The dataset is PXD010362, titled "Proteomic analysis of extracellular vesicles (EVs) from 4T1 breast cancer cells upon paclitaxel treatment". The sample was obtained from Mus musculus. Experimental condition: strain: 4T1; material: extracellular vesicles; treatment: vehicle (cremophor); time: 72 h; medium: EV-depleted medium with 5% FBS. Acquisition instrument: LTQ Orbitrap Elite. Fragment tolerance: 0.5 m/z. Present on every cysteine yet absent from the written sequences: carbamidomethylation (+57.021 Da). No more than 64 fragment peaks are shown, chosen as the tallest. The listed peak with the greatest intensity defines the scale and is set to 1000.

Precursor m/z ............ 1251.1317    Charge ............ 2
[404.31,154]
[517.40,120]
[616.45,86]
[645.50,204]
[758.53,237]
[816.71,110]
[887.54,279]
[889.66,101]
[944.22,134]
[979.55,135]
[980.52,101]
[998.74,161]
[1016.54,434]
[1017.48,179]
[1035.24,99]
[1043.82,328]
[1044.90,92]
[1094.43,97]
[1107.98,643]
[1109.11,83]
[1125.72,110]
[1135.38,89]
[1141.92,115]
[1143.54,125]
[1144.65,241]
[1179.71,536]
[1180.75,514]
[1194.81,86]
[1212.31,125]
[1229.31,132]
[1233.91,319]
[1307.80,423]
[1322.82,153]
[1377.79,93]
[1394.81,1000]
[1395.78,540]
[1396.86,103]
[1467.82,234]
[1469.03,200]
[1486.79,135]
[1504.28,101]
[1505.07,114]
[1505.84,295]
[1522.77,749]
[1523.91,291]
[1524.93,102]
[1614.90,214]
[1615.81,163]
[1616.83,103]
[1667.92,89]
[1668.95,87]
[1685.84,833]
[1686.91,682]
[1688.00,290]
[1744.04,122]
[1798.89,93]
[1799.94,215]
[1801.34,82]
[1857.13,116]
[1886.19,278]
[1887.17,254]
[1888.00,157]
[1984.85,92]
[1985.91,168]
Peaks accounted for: none made
Proposed peptide: unidentified
Observed mass: 2500.249 Da